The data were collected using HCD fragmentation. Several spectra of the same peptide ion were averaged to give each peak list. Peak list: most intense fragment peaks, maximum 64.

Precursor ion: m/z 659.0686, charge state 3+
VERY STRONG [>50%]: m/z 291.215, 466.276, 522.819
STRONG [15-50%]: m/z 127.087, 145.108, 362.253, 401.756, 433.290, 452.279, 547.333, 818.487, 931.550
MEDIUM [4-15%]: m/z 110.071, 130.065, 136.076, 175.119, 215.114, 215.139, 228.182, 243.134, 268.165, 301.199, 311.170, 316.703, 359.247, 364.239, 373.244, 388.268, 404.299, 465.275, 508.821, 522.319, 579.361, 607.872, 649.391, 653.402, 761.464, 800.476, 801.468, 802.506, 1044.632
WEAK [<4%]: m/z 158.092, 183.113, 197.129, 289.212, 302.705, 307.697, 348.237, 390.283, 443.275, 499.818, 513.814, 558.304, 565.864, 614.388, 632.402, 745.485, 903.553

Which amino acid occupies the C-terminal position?
Lysine (K)

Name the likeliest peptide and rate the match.
[+144.1021]-K[+144.1021]QSLGELIGTLNAAK[+144.1021]
Estimated probability: 99%

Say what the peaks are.
y1 291.215
y2 362.253
y3 433.290
y4 547.333
y6 761.464
y7 818.487
b3 632.402
b3^2+ 316.703
b4 745.485
b4^2+ 373.244
b5 802.506
b5^2+ 401.756
b6 931.550
b6^2+ 466.276
b7 1044.632
b7^2+ 522.819
b8^2+ 579.361
b9^2+ 607.872
y7-H2O 800.476
b3-H2O 614.388
b3-H2O^2+ 307.697
b4-H2O^2+ 364.239
b7-H2O^2+ 513.814
b10-H2O^2+ 649.391
a6 903.553
TL-H2O internal 197.129
TL internal 215.139
EL internal 243.134
cleaved tag 145.108
y7-H2O 13C 801.468

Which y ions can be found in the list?
y1, y2, y3, y4, y6 and y7.

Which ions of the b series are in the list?
b3, b4, b5, b6, b7, b8 and b9.

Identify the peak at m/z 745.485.
Assignment for m/z 745.485: b4, i.e. the first 4 residues (KQSL), charge 1+.